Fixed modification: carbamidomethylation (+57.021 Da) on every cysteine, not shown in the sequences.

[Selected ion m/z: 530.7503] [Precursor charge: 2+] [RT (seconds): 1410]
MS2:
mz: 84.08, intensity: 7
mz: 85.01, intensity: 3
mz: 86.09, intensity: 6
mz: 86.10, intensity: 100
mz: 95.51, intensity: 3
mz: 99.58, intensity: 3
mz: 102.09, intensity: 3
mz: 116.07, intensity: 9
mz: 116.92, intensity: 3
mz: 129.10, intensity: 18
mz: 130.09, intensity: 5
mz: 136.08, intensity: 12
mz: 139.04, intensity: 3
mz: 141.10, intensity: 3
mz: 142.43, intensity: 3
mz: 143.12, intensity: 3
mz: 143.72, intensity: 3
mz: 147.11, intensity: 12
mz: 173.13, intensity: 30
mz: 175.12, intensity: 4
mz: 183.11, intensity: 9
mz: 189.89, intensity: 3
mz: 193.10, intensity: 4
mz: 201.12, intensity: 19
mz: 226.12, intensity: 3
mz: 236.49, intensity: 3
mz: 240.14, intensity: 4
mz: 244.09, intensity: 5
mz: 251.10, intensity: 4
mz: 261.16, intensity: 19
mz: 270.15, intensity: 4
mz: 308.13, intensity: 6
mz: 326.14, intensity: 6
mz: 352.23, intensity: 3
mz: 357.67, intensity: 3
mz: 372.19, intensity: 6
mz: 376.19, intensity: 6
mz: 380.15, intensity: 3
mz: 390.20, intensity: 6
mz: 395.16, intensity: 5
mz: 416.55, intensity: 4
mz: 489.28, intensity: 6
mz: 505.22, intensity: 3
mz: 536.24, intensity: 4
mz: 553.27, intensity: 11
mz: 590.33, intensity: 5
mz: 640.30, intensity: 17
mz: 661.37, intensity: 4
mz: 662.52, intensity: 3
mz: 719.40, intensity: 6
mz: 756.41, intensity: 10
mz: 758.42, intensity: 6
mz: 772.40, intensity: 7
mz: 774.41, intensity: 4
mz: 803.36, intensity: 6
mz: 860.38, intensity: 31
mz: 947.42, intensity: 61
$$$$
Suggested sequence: ISGYSYENK
Est. probability: 99%
Mods: none
Formula: C47H69N11O17
Error: -1.2 ppm
Bonds covered: 8 of 8
Protein: ATP-dependent zinc metalloprotease FtsH (ftsH, A0A2G9IGA4)
Protein positions: 124-132
Order taken from the database: none
Labelled peaks:
m/z 84.08: immonium K-NH3
m/z 86.10: immonium L/I
m/z 129.10: y1-H2O
m/z 130.09: y1-NH3
m/z 136.08: immonium Y
m/z 147.11: y1
m/z 173.13: a2
m/z 183.11: b2-H2O
m/z 201.12: b2
m/z 240.14: b3-H2O
m/z 244.09: int(EN)
m/z 251.10: int(YS)
m/z 261.16: y2
m/z 308.13: int(SGY)
m/z 372.19: y3-H2O
m/z 380.15: int(SYE)
m/z 390.20: y3
m/z 395.16: int(SGYS)
m/z 536.24: y4-NH3
m/z 553.27: y4
m/z 640.30: y5
m/z 803.36: y6
m/z 860.38: y7
m/z 947.42: y8

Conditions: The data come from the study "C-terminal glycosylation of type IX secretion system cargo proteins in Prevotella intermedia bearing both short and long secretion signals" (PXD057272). The sample under study is from Prevotella intermedia ATCC 25611 = DSM 20706. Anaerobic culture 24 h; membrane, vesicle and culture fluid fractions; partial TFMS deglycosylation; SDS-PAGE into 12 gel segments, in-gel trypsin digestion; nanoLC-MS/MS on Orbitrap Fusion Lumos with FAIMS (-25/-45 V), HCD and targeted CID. Sample conditions: strain: ATCC 25611; medium: brain-heart infusion and tryptic soy broth with hemin, vitamin K and cysteine; time: 24 h growth. The enzyme used for digestion was trypsin. MS used: Orbitrap Fusion Lumos.